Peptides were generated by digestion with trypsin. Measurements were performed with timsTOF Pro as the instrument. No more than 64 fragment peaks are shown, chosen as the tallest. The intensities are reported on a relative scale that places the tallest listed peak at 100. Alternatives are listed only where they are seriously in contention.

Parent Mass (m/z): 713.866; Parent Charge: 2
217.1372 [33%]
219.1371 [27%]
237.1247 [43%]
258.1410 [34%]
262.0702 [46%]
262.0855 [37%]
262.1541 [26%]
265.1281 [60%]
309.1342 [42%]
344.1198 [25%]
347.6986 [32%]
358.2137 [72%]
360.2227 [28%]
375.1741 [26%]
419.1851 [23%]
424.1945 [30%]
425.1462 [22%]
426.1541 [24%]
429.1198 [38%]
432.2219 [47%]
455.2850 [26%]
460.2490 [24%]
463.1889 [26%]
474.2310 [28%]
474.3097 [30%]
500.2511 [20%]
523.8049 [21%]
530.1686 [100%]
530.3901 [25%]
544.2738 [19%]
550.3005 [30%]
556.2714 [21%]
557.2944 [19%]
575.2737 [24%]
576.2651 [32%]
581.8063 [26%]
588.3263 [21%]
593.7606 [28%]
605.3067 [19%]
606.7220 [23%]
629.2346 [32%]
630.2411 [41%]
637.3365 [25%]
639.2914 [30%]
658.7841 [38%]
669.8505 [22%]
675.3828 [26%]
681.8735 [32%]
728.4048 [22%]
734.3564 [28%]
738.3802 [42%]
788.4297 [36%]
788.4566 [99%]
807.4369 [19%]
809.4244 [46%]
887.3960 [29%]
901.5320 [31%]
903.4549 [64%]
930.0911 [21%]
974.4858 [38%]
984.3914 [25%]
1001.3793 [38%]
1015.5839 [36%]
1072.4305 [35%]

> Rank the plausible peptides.
TYM(ox)NILSDINVK (near certain)

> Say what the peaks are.
360.2227 y(3), 588.3263 y(5), 788.4566 y(7), 901.5320 y(8), 1015.5839 y(9), 581.8063 y(10)^2+, 639.2914 b(5), 734.3564 b(6)-18, 237.1247 a(2)

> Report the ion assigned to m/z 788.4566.
What appears at m/z 788.4566 is y(7), namely the last 7 residues (LSDINVK), charge 1+.